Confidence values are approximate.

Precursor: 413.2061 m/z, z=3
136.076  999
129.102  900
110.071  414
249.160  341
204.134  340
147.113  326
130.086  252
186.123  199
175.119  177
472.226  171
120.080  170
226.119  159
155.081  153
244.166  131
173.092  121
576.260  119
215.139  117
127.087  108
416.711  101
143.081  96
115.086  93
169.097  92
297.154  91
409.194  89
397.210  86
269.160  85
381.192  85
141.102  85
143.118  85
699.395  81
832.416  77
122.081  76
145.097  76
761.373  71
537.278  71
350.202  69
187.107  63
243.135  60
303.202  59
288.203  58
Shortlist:
- YIEAGKDQQ[Deamidated]GK, probability 0.60
- YIEAGKDQ[Deamidated]QGK, probability 0.40
Same sequence; the site is what is uncertain.
Marked peaks (first sequence): 129.102 y1-H2O | 130.086 y1-NH3 | 136.076 Y immonium | 147.113 y1 | 186.123 y2-H2O | 187.107 y2-NH3 | 204.134 y2 | 215.139 internal IE-CO | 243.135 internal IE | 249.160 a2 | 381.192 y7++ | 416.711 y8++ | 472.226 y9-H2O++ | 576.260 y5 | 761.373 y7 | 832.416 y8

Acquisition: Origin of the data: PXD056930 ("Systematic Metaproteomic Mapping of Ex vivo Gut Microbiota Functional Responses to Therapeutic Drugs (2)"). Recorded for this sample: organism: human gut metagenome; material: feces (ex vivo cultured gut microbiota). Proteolytic enzyme: trypsin. Which instrument and fragmentation? Orbitrap Exploris 480 and HCD.